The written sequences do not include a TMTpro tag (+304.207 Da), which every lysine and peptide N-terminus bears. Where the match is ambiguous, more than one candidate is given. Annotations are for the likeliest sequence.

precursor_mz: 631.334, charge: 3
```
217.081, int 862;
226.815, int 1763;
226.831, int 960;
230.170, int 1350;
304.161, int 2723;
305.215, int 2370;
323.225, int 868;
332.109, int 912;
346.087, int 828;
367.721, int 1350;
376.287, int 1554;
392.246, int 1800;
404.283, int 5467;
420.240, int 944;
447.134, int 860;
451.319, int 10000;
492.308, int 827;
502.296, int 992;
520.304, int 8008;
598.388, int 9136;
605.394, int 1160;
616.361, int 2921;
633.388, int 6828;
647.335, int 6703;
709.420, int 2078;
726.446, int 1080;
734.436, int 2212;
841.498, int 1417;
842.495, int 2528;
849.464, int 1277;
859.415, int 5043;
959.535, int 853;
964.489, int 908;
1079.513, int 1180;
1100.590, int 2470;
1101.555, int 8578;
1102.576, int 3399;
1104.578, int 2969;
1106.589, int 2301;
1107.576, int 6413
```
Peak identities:
| m/z | ion |
|---|---|
| 451.32 | y1 |
| 598.39 | y2 |
| 520.30 | b2 |
| 633.39 | b3 |
| 616.36 | b3-NH3 |
| 305.22 | intact tag |
| 734.44 | b4 |
| 709.42 | y3-NH3 |
| 392.25 | b1 |
| 849.46 | b5 |
| 1079.51 | b7 |
| 605.39 | a3 |
| 726.45 | y3 |
| 502.30 | b2-H2O |
| 332.11 | internal TDD |
| 964.49 | b6 |
| 217.08 | internal TD |
| 447.13 | internal TDDD |
| 346.09 | internal DDD |
| 492.31 | a2 |
Candidate sequences:
  SQLTDDDSQFK - high, 99%
Mods: only the fixed ones | Molecular formula: C69[13C]14H132N16[15N]4O29 | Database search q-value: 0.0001 | Stretches of unproven order: none

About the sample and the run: Protease used: trypsin. Data were collected on Orbitrap Fusion Lumos.